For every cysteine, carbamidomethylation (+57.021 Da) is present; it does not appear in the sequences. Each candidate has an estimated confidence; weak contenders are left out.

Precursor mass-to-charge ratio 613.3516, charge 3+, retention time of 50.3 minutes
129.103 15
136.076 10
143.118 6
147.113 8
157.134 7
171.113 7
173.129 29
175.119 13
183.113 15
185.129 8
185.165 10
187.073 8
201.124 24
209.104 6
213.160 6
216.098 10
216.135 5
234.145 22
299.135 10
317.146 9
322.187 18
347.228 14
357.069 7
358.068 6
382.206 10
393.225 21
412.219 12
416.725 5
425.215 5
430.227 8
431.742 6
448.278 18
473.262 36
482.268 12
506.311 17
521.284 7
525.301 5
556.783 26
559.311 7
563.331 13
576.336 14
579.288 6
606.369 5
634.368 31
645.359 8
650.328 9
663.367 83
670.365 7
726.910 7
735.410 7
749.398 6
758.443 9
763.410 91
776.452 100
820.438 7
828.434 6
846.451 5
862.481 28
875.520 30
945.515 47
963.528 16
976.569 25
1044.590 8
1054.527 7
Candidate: IAHALGAEVTVLSQTLSK [almost certain]
Annotated peaks: 129.103 y1-H2O | 143.118 internal LG-CO | 147.113 y1 | 157.134 a2 | 171.113 internal LG | 173.129 internal VT-CO | 183.113 internal VT-H2O | 185.129 b2 | 185.165 internal VL-CO | 201.124 internal VT | 209.104 internal AH | 213.160 internal VL | 216.098 internal SQ | 216.135 y2-H2O | 234.145 y2 | 299.135 internal SQT-H2O | 317.146 internal SQT | 322.187 b3 | 347.228 y3 | 382.206 b8^2 | 393.225 b4 | 430.227 internal LSQT | 431.742 b9^2 | 448.278 y4 | 473.262 b10-H2O^2 | 482.268 b10^2 | 506.311 b5 | 559.311 y5-NH3 | 563.331 b6 | 576.336 y5 | 606.369 a7 | 634.368 b7 | 645.359 y6-H2O | 663.367 y6 | 735.410 a8 | 758.443 y7-H2O | 763.410 b8 | 776.452 y7 | 862.481 b9 | 875.520 y8 | 945.515 b10-H2O | 963.528 b10 | 976.569 y9 | 1044.590 b11-H2O

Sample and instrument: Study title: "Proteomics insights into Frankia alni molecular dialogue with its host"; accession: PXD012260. Material from Frankia alni ACN14a was analysed. Sample conditions: strain: ACN14a. The digest was prepared with trypsin. Instrument = Q Exactive.